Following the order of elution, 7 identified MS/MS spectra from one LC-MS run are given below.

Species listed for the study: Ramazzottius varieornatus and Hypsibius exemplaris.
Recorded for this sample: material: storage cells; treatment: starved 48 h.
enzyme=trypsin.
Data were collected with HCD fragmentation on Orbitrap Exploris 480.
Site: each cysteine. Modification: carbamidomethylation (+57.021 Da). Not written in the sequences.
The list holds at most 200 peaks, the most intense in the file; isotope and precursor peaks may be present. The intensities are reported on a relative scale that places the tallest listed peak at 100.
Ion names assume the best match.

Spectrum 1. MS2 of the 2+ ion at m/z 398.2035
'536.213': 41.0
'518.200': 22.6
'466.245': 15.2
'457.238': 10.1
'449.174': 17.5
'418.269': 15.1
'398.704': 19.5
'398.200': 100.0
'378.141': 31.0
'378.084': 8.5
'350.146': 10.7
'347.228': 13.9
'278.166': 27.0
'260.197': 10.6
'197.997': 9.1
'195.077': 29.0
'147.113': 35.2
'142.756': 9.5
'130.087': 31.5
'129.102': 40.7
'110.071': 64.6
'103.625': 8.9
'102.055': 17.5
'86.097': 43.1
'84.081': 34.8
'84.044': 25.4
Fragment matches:
- immonium H, 110.071
- immonium L/I, 86.097
- b5, 536.213
- y1-H2O, 129.102
- y1, 147.113
- immonium K-NH3, 84.081
- y1-NH3, 130.087
- b3, 378.141
- y5²⁺, 278.166
- a1, 84.044
- b5-H2O, 518.200
- b4, 449.174
- immonium E, 102.055
- y4, 418.269
- y3, 347.228
- a3, 350.146
- y2, 260.197
Sequence: [Gln->pyro-Glu]-QEHASLK, 0.90
Formula: C34H54N10O12; Monoisotopic mass: 794.3923 Da; Protein match: Large ribosomal subunit protein uL29 (RvY_17396-1, A0A1D1W1Z3); Protein's organism: Ramazzottius varieornatus

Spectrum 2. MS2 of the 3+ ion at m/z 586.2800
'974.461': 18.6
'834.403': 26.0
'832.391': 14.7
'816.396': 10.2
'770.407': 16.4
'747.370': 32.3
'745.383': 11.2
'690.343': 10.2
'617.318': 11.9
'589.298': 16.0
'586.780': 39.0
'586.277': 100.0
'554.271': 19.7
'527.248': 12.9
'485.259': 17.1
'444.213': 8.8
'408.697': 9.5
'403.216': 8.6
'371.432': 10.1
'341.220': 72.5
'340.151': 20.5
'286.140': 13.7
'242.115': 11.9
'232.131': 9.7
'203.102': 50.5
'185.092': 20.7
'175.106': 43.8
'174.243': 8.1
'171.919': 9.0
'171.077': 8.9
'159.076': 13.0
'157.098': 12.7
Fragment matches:
- p³⁺, 586.277
- y3, 341.220
- b2, 203.102
- a2, 175.106
- y7, 747.370
- y8, 834.403
- b2-H2O, 185.092
- y10-H2O, 974.461
- y8-CH4SO, 770.407
- y5, 589.298
- b3-H2O, 286.140
- TG internal, 159.076
- y6, 690.343
- y8-H2O, 816.396
- y8-H2O²⁺, 408.697
Sequence: TTTTTGTTGTSGTTM[Oxidation]PPK, 0.90
Formula: C70H121N19O31S; Monoisotopic mass: 1755.8197 Da; Protein match: Tardigrade-unique protein with predicted mitochondria targeting peptide 2 (ATPM2, A0A0E4AW71); Protein's organism: Ramazzottius varieornatus

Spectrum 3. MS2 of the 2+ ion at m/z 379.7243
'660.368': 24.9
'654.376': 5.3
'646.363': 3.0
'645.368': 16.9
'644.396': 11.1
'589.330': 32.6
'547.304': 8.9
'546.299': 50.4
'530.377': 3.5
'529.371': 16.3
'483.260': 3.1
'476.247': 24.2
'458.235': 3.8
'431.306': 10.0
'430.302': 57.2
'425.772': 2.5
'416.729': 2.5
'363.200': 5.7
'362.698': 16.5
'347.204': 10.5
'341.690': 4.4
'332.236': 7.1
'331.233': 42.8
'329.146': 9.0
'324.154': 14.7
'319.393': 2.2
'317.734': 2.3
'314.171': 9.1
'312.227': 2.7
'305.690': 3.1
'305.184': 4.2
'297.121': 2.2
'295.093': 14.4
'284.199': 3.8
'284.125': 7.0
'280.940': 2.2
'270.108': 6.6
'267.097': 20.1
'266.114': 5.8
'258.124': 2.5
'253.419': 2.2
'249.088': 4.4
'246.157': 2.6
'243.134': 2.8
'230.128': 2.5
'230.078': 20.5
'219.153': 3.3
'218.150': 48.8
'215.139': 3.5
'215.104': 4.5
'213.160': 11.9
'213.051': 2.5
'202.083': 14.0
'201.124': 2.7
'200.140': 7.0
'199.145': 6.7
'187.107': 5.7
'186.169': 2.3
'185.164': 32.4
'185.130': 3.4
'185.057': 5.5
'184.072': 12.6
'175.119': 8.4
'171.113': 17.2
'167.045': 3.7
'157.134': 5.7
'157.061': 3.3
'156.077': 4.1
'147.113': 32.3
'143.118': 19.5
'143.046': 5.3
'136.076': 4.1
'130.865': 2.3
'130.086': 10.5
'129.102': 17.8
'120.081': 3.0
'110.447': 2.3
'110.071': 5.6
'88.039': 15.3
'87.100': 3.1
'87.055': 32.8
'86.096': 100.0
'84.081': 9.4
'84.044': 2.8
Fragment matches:
- immonium L/I, 86.096
- y4, 430.302
- y2, 218.150
- y3, 331.233
- a1, 87.055
- VI-CO internal, 185.164
- y1, 147.113
- b2, 230.078
- y1-H2O, 129.102
- y5, 529.371
- immonium D, 88.039
- a2, 202.083
- VI internal, 213.160
- y6, 644.396
- y1-NH3, 130.086
- y4 isotope, 431.306
- immonium K-NH3, 84.081
- DVV internal, 314.171
- b3, 329.146
- y3 isotope, 332.236
- y2-H2O, 200.140
- VV internal, 199.145
- IA-CO internal, 157.134
- DV-CO internal, 187.107
- DV internal, 215.104
- VIA internal, 284.199
- y5 isotope, 530.377
- IA internal, 185.130
- y2 isotope, 219.153
- immonium L/I isotope, 87.100
- VVI internal, 312.227
- y2-NH3, 201.124
- b2-NH3, 213.051
- VI-CO internal isotope, 186.169
Sequence: NDVVIAK, 0.95
Formula: C33H59N9O11; Monoisotopic mass: 757.4334 Da; Protein match: Protein disulfide-isomerase (RvY_09797-1, A0A1D1VIF5); Protein's organism: Ramazzottius varieornatus

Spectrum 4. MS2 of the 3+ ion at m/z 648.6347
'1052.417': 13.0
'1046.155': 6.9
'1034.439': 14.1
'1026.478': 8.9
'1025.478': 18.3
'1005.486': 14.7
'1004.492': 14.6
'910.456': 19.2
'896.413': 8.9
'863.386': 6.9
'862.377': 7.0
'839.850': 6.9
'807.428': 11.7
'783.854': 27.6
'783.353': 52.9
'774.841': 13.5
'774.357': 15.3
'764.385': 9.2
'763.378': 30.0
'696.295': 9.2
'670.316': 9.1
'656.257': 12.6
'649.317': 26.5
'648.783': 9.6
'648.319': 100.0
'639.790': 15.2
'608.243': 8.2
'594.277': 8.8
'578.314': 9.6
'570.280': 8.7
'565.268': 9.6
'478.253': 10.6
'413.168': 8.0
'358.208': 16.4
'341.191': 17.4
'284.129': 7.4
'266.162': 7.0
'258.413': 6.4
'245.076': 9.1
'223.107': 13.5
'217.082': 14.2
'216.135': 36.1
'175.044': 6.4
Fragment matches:
- y14²⁺, 783.353
- SK internal, 216.135
- y7, 763.378
- y14²⁺ isotope, 783.854
- y8, 910.456
- y9, 1025.478
- y3, 341.191
- y14-H2O²⁺, 774.357
- b9, 1034.439
- y14-NH3²⁺, 774.841
- a2, 223.107
- y4, 478.253
- y15³⁺, 565.268
- y7 isotope, 764.385
- y12²⁺, 670.316
- y9 isotope, 1026.478
- y16³⁺, 594.277
- PEGE internal, 413.168
- y2-H2O, 266.162
Sequence: YSKPEGEQDFDAVHGHK, 0.90
Formula: C85H122N24O29; Monoisotopic mass: 1942.8810 Da; Protein match: Uncharacterized protein (RvY_12595-1, A0A1D1VP88); Protein's organism: Ramazzottius varieornatus

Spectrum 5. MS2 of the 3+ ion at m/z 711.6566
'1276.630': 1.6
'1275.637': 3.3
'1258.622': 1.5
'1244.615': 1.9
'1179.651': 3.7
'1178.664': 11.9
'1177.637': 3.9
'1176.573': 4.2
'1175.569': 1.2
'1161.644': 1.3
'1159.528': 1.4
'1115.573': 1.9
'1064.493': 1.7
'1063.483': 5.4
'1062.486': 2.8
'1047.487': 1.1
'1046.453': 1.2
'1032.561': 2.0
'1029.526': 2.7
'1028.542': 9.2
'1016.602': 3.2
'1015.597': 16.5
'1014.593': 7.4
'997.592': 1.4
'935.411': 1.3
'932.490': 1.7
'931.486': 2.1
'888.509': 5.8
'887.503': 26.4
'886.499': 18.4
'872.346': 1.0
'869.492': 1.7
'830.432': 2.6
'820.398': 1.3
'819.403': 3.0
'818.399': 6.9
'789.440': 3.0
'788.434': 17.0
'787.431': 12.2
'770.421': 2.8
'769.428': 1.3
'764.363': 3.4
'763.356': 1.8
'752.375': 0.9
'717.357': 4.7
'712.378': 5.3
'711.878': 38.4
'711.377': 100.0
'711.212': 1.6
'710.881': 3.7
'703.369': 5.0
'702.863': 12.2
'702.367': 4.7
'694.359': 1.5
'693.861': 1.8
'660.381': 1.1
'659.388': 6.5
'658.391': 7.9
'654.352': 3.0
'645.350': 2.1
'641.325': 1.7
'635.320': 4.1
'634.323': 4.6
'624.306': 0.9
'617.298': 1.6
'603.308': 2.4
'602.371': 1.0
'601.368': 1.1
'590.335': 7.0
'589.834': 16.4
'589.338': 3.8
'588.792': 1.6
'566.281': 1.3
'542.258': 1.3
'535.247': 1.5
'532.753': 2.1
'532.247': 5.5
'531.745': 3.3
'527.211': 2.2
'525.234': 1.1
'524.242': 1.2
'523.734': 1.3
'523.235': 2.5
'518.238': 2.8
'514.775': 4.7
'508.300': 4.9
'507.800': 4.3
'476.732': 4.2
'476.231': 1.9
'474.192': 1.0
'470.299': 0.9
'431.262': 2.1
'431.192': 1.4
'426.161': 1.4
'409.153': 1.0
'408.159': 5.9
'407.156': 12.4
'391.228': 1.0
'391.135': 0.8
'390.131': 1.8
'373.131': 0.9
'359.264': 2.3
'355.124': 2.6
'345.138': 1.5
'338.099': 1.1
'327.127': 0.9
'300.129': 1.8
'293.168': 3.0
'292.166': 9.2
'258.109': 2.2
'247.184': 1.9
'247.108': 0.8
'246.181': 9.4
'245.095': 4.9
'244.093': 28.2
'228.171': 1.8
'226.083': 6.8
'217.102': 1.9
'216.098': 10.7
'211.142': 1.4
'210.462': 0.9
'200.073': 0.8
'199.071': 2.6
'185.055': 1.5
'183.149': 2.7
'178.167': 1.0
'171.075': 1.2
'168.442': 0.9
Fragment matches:
- b2, 244.093
- a2, 216.098
- y2, 246.181
- y10, 1028.542
- y8, 818.399
- b2-H2O, 226.083
- b2 isotope, 245.095
- y10²⁺, 514.775
- y7, 717.357
- y8 isotope, 819.403
- b3-H2O, 355.124
- y6, 603.308
- b5-H2O, 527.211
- y9, 931.486
- y4, 431.262
- y11, 1115.573
- y2 isotope, 247.184
- y12, 1244.615
- a2 isotope, 217.102
- y2-H2O, 228.171
- y9 isotope, 932.490
- a3, 345.138
- b4-H2O, 426.161
- b3, 373.131
Sequence: ENEATSEQESPLTNGDGQVK, 0.99
Formula: C85H137N25O39; Monoisotopic mass: 2131.9505 Da; Protein match: K Homology domain-containing protein (RvY_11033-1, A0A1D1VJ67); Protein's organism: Ramazzottius varieornatus

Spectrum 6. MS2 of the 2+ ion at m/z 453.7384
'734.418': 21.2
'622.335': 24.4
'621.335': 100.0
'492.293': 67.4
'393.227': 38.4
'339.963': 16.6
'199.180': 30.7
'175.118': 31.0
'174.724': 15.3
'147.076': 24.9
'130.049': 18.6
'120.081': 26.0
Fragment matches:
- y5, 621.335
- y4, 492.293
- y3, 393.227
- y1, 175.118
- immonium F, 120.081
- y5 isotope, 622.335
- y6, 734.418
Sequence: DGLEVFAR, 0.95
Formula: C40H63N11O13; Monoisotopic mass: 905.4607 Da; Protein match: CBS domain-containing protein (RvY_17506-1, A0A1D1W366); Protein's organism: Ramazzottius varieornatus

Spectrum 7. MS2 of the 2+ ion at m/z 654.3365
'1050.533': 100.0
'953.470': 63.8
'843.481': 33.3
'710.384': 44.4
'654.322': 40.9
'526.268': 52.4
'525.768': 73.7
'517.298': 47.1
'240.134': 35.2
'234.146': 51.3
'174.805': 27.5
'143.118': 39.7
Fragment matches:
- y9, 1050.533
- y9²⁺, 525.768
- y8, 953.470
- y9²⁺ isotope, 526.268
- y2, 234.146
- y6, 710.384
- b3-H2O, 240.134
Sequence: GSLPGWLTFDSK, 0.90
Formula: C61H90N14O18; Monoisotopic mass: 1306.6558 Da; Protein match: Dystroglycan 1 (RvY_05496-1, A0A1D1V485); Protein's organism: Ramazzottius varieornatus